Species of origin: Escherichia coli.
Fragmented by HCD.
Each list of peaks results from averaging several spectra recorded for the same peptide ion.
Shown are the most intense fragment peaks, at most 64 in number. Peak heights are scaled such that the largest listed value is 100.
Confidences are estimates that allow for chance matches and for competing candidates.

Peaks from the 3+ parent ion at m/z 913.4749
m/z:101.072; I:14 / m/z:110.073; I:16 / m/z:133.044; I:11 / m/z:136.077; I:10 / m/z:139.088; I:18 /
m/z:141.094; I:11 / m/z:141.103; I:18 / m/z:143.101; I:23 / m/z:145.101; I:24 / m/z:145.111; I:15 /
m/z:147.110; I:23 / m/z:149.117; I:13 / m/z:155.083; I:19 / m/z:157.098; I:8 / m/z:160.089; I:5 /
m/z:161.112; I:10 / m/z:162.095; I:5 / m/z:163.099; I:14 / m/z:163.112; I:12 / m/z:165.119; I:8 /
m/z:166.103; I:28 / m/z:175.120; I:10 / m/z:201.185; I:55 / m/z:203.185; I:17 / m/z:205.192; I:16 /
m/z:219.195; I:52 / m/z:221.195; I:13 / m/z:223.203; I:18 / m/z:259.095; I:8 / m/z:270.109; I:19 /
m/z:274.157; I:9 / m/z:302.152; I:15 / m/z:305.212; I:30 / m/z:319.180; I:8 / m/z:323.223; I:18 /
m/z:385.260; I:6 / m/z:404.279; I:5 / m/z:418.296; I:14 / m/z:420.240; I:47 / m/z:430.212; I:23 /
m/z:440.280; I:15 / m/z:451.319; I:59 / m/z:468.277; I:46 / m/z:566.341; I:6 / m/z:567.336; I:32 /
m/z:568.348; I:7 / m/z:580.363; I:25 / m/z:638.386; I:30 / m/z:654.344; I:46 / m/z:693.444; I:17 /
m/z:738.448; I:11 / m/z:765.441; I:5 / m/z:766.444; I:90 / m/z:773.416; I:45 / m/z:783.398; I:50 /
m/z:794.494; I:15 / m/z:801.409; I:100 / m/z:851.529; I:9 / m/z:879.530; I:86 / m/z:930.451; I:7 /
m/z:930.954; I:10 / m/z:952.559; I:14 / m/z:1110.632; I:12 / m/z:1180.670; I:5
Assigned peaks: 451.319 (y1), 580.363 (y2), 693.444 (y3), 794.494 (y4), 952.559 (y6), 1110.632 (y8), 930.451 (y14++), 468.277 (b1), 638.386 (b3), 766.444 (b4), 879.530 (b5), 1180.670 (b8), 440.280 (a1), 738.448 (a4), 851.529 (a5), 302.152 (int PGF), 430.212 (int PGFQ), 101.072 (imm Q), 133.044 (imm C(cam)), 136.077 (imm Y), 305.212 (intact tag), 930.954 (y14++ isotope)
Proposed peptide: [iTRAQ8plex]-YVAQIPGFQC[Carbamidomethyl]C[Carbamidomethyl]GTASTLEK[iTRAQ8plex]
Probability correct: 0.99
Modified residues: an iTRAQ 8-plex tag on the N-terminus, carbamidomethylation on C10, carbamidomethylation on C11 and an iTRAQ 8-plex tag on K19
Chemical formula: C106[13C]14H192N30[15N]2O36S2
Intensity explained: 39%
Backbone bonds with an ion: 11 of 18
From protein: Transcriptional regulatory protein DcuR (dcuR, P0AD01)
Taxon: Escherichia coli